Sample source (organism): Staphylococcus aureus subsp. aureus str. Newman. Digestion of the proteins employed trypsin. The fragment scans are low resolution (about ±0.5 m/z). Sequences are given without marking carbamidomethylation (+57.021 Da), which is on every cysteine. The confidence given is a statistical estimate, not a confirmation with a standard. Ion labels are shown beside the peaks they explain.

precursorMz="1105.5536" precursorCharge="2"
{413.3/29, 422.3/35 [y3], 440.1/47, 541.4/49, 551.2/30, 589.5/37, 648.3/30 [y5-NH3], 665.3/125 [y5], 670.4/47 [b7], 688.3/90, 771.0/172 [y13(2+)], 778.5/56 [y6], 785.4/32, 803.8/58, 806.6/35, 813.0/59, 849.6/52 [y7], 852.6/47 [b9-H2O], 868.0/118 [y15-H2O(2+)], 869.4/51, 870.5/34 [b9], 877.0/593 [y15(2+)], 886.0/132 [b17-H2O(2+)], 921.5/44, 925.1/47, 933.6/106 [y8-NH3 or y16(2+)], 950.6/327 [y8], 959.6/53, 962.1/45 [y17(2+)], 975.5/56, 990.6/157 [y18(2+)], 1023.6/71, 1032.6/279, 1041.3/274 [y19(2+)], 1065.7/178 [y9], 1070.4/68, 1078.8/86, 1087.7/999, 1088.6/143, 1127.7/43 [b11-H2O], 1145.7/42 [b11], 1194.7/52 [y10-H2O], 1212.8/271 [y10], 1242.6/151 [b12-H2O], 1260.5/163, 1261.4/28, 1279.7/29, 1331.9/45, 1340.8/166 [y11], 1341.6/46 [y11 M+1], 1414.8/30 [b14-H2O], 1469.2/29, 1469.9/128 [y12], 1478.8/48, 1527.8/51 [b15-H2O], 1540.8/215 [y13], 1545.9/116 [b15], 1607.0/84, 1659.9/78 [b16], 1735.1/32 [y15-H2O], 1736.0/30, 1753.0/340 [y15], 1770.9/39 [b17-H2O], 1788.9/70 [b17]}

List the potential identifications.
- ETGGLPDAEKFDTAINEFKK [confident]

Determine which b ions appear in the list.
b7, b9, b11, b15, b16 and b17.

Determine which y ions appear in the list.
y3, y5, y6, y7, y8, y9, y10, y11, y12, y13, y15, y17, y18 and y19.

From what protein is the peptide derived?
ATP synthase subunit alpha (atpA, A6QIU9), residues 477 to 496.